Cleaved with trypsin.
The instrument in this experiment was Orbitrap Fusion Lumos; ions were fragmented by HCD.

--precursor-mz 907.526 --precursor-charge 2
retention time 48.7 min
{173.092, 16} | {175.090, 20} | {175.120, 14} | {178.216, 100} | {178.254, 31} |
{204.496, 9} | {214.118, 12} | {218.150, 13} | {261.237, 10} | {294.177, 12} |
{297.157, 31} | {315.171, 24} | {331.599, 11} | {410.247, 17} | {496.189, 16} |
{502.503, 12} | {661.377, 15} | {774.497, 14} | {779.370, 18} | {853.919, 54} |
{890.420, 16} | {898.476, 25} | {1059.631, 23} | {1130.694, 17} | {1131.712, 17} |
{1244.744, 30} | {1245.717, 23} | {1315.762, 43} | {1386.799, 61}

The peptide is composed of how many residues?
19 residues.

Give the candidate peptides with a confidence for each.
AAATIAANAATIIKESVAK
Posterior probability: 0.99

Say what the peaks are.
173.092 internal-AT, 214.118 b3, 218.150 y2, 297.157 b4-H2O, 315.171 b4, 410.247 b5-H2O, 661.377 y6, 1059.631 y10, 1130.694 y11, 1244.744 y12, 1315.762 y13, 1386.799 y14

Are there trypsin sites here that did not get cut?
1 missed, following K14.

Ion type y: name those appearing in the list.
y2, y6, y10, y11, y12, y13 and y14.